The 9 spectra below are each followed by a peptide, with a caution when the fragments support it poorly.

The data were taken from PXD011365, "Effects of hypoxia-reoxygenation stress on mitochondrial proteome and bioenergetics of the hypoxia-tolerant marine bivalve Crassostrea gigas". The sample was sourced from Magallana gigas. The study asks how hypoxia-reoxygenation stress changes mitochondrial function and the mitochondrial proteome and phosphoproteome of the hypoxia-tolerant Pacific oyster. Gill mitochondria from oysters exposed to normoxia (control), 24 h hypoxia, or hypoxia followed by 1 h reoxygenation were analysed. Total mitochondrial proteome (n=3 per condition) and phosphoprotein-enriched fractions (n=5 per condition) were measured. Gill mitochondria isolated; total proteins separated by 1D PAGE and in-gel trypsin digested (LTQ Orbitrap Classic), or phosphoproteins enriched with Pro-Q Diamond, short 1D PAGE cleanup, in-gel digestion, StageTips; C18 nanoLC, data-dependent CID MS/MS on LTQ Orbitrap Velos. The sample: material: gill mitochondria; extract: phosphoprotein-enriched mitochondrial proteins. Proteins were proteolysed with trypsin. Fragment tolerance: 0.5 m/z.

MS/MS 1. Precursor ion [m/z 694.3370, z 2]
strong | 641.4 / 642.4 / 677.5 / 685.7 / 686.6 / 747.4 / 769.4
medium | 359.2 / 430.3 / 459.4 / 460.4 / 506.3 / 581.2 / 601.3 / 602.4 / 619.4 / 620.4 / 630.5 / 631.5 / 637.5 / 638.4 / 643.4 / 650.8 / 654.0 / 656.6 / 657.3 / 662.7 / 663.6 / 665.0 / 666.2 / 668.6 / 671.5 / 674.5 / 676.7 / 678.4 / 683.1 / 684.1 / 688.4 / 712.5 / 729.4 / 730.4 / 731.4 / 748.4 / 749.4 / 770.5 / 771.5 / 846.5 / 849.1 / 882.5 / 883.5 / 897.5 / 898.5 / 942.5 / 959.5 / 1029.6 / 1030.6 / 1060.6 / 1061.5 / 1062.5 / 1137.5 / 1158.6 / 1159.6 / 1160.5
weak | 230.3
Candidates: unidentified

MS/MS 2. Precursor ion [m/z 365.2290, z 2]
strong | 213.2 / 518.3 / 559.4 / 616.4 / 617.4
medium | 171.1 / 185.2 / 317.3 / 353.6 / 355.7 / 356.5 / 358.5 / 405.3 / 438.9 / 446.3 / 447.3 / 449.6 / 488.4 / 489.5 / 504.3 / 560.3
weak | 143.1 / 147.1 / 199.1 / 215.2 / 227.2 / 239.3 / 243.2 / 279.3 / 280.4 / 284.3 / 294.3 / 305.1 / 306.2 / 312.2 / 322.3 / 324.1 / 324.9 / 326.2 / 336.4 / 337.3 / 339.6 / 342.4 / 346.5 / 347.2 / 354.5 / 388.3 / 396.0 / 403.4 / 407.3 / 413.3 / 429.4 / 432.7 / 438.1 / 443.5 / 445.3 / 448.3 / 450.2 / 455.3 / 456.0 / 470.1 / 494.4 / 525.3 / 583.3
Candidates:
1. IGLEGLK [good]
Modifications: none
Annotation: 147.1 (y1), 317.3 (y3), 446.3 (y4), 559.4 (y5), 616.4 (y6), 171.1 (b2), 284.3 (b3), 413.3 (b4), 583.3 (b6), 243.2 (y2-NH3), 143.1 (a2), 356.5 (parent-H2O(2+)), 560.3 (y5 iso1), 617.4 (y6 iso1)

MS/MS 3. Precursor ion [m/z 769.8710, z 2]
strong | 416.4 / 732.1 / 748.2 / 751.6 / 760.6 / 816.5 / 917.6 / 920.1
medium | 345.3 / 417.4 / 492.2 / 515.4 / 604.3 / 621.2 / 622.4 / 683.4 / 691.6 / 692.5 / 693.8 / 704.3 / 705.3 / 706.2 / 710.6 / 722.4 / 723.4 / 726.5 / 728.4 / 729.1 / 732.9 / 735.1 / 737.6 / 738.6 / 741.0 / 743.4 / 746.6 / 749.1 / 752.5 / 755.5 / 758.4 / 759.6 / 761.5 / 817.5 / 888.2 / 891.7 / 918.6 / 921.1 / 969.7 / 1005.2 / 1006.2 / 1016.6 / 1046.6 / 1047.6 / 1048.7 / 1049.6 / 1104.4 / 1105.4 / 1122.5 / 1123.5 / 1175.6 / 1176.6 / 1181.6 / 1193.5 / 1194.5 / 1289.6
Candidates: unidentified

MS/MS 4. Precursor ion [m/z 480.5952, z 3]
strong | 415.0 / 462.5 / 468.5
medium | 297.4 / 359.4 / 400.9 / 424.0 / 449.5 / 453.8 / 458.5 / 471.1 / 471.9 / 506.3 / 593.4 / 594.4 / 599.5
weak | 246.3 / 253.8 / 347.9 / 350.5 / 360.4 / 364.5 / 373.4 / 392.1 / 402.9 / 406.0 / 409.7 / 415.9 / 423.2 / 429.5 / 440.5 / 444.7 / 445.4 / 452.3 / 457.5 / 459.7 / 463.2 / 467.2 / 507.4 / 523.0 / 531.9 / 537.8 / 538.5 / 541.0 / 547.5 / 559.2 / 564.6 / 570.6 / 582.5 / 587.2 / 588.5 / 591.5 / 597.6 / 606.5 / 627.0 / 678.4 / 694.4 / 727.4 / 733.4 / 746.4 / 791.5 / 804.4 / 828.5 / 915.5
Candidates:
1. EKPINYTSFLAR picked at isotope +1 [good]
Modifications: none
Annotation: 246.3 (y2), 359.4 (y3), 506.3 (y4), 593.4 (y5), 694.4 (y6), 347.9 (y6(2+)), 429.5 (y7(2+)), 591.5 (y10(2+)), 468.5 (b4), 373.4 (b6(2+)), 424.0 (b7(2+)), 541.0 (b9(2+)), 597.6 (b10(2+)), 415.0 (b7-H2O(2+)), 360.4 (y3 iso1), 507.4 (y4 iso1), 594.4 (y5 iso1)

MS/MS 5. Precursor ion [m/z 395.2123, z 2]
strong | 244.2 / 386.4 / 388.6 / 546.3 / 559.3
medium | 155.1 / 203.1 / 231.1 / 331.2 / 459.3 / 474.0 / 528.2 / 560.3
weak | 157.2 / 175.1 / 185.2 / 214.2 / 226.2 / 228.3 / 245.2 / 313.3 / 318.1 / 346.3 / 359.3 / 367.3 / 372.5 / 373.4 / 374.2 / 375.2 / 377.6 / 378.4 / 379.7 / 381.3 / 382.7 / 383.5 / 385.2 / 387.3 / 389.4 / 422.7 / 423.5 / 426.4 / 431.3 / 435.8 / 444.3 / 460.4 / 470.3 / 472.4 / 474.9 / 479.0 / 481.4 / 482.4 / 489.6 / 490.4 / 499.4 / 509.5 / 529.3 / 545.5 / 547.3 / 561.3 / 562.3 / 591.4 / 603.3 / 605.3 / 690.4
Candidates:
1. VMSIDPK [tentative]
2. SRSQSPK [speculative]
Annotation for the first candidate: 244.2 (y2), 472.4 (y4), 559.3 (y5), 690.4 (y6), 231.1 (b2), 318.1 (b3), 546.3 (b5), 528.2 (b5-H2O), 203.1 (a2), 386.4 (parent-H2O(2+)), 529.3 (b5-H2O iso1), 547.3 (b5 iso1), 560.3 (y5 iso1)

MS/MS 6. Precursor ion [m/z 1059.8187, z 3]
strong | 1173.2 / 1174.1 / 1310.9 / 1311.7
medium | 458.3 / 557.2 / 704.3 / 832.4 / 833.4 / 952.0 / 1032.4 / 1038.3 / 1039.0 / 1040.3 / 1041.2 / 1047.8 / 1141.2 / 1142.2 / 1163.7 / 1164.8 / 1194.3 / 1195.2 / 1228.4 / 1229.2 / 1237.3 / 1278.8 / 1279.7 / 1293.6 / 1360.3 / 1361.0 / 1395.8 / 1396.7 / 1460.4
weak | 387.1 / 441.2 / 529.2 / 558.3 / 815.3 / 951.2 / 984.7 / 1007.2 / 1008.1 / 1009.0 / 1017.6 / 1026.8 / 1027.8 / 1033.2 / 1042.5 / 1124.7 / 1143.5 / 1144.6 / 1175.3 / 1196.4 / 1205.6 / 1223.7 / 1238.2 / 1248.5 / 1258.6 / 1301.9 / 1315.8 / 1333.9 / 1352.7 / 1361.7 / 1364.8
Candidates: none found

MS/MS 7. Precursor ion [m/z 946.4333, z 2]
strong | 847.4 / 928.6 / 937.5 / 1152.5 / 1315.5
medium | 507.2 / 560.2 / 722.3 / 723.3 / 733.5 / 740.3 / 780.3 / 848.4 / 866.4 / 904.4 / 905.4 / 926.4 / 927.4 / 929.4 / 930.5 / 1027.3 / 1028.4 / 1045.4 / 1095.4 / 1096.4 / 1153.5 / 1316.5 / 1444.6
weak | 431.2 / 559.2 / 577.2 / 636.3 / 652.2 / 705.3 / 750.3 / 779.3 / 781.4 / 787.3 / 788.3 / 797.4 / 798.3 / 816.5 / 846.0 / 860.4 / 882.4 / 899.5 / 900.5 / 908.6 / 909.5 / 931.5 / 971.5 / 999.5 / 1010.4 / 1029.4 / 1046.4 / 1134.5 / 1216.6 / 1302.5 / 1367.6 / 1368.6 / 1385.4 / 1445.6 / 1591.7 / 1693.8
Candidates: unknown

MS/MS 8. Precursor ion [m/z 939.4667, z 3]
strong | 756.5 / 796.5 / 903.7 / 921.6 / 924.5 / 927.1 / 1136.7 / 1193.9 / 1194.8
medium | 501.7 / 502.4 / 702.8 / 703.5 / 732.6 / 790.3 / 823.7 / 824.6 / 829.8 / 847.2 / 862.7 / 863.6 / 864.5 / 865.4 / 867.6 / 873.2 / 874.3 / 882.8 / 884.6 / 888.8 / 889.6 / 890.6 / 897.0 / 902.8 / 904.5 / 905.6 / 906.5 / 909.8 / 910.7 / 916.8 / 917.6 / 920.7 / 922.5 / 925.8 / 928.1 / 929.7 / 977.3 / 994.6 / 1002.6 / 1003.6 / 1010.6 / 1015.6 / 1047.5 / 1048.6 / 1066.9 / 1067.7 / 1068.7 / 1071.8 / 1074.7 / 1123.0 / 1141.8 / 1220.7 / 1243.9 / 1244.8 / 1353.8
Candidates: no confident match

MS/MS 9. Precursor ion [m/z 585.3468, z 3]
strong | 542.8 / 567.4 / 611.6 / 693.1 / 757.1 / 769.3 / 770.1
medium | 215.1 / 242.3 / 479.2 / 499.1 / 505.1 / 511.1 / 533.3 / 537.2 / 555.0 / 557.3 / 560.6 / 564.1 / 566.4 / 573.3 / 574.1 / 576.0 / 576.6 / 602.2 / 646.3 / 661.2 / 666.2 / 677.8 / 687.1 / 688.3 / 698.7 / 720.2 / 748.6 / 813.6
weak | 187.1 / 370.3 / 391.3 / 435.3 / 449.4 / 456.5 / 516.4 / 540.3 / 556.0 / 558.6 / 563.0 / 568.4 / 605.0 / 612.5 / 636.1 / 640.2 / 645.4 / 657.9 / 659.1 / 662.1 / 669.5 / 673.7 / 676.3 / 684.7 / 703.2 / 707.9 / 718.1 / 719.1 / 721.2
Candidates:
1. GALQYLSPILLHSLTK [fair]
Annotation: 555.0 (y10(2+)), 611.6 (y11(2+)), 693.1 (y12(2+)), 757.1 (y13(2+)), 813.6 (y14(2+)), 542.8 (y14(3+)), 242.3 (b3), 533.3 (b5), 646.3 (b6), 567.4 (y5-H2O), 688.3 (b13-H2O(2+)), 568.4 (y5-H2O iso1)